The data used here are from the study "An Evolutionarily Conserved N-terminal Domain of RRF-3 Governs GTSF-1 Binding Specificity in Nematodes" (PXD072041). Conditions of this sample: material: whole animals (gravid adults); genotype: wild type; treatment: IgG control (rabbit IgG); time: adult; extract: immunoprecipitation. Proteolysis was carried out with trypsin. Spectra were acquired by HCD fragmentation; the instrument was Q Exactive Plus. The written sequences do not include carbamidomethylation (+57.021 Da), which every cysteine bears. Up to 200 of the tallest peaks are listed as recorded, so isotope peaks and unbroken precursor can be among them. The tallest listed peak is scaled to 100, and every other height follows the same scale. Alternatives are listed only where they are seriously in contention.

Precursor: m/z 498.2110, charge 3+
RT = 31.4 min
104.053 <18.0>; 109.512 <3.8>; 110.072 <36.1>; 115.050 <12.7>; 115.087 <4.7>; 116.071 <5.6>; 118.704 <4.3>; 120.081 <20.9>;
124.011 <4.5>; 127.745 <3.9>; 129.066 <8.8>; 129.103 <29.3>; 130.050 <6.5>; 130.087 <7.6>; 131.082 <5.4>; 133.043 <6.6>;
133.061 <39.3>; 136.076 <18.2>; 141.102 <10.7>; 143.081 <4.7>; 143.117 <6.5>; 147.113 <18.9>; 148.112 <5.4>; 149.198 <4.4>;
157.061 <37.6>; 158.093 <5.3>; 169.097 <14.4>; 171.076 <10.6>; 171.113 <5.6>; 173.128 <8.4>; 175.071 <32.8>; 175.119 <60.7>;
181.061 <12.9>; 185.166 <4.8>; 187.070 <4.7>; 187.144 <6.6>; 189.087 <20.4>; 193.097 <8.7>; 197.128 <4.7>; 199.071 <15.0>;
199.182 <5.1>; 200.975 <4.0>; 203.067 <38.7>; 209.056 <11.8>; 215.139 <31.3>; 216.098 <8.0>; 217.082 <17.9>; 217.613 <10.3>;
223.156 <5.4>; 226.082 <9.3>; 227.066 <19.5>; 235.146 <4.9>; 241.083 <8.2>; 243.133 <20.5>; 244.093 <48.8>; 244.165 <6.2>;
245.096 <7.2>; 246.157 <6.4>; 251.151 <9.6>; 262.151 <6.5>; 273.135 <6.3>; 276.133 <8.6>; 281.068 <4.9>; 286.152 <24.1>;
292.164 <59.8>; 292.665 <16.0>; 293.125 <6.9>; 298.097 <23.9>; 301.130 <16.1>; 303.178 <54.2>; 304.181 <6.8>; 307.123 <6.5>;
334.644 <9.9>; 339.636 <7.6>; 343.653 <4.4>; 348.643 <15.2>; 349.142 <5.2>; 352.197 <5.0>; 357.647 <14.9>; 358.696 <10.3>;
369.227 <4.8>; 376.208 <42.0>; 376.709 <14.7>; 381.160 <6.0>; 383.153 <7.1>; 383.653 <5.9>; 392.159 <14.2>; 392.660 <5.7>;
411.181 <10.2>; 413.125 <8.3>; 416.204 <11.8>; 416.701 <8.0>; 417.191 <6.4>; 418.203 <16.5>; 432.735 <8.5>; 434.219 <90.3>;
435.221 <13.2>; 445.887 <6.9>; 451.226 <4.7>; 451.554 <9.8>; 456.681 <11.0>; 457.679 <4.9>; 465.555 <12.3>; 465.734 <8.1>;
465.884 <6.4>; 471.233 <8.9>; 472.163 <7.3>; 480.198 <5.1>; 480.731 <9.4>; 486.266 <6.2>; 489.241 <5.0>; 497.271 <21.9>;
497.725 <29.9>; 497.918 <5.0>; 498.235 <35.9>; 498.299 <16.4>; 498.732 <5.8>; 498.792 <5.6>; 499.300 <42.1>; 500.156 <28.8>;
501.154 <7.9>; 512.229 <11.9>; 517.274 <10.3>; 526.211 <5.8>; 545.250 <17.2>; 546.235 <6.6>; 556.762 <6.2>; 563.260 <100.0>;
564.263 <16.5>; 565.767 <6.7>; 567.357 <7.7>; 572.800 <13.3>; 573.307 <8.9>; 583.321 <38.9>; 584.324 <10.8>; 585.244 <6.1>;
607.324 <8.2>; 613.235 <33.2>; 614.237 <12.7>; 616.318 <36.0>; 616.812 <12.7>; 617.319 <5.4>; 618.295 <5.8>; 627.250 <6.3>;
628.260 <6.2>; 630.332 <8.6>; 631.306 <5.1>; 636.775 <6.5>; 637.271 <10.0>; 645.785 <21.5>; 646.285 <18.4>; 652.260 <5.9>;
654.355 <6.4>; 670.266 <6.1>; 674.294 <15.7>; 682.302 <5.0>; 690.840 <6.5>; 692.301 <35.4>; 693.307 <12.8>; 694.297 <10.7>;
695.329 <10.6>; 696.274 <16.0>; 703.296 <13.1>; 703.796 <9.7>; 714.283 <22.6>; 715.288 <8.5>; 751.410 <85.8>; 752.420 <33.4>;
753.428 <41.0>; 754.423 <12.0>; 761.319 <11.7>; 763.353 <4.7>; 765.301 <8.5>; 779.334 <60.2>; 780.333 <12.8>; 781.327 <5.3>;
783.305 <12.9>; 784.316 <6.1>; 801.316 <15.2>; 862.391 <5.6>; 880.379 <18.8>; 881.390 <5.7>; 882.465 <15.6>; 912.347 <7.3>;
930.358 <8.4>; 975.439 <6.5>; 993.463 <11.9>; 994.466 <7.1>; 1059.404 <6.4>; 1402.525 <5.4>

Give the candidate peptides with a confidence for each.
SDCHLTSEEMQR
Posterior probability: 99%
Alternatives: none in contention

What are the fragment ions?
104.053 [imm(M)], 110.072 [imm(H)], 133.043 [imm(C(cam))], 158.093 [y1-NH3], 171.076 [internal TS-H2O], 175.071 [a2], 175.119 [y1], 187.144 [internal LT-CO], 189.087 [internal TS], 197.128 [internal LT-H2O], 199.071 [internal SE-H2O], 203.067 [b2], 215.139 [internal LT], 217.082 [internal SE], 217.613 [y3++], 223.156 [internal HL-CO], 251.151 [internal HL], 286.152 [y2-NH3], 298.097 [internal CH], 303.178 [y2], 304.181 [y2 isotope], 307.123 [b5++], 348.643 [b6-H2O++], 349.142 [b6-H2O++ isotope], 352.197 [internal HLT], 357.647 [b6++], 381.160 [y6-H2O++], 392.159 [b7-H2O++], 392.660 [b7-H2O++ isotope], 411.181 [internal CHL], 413.125 [internal DCH], 417.191 [y3-NH3], 434.219 [y3], 435.221 [y3 isotope], 456.681 [b8-H2O++], 472.163 [a4], 500.156 [b4], 512.229 [internal CHLT], 526.211 [internal DCHL], 545.250 [y4-H2O], 546.235 [y4-NH3], 556.762 [y9-H2O++], 563.260 [y4], 564.263 [y4 isotope], 565.767 [y9++], 585.244 [a5], 613.235 [b5], 614.237 [b5 isotope], 636.775 [y10-H2O++], 637.271 [y10-NH3++], 645.785 [y10++], 646.285 [y10++ isotope], 674.294 [y5-H2O], 692.301 [y5], 693.307 [y5 isotope], 694.297 [y11-H2O++], 696.274 [b6-H2O], 703.296 [y11++], 703.796 [y11++ isotope], 714.283 [b6], 715.288 [b6 isotope], 761.319 [y6-H2O], 779.334 [y6], 780.333 [y6 isotope], 783.305 [b7-H2O], 801.316 [b7], 880.379 [y7], 912.347 [b8-H2O], 930.358 [b8], 993.463 [y8], 994.466 [y8 isotope], 1059.404 [b9]

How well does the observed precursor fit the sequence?
By calculation the m/z is 498.2100, which means an error of +2.0 ppm.

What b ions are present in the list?
b2, b4, b5, b6, b7, b8 and b9.

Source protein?
Cept-1 (WBGene00109894, A0A2A6CV06, Pristionchus pacificus), residues 500 to 511.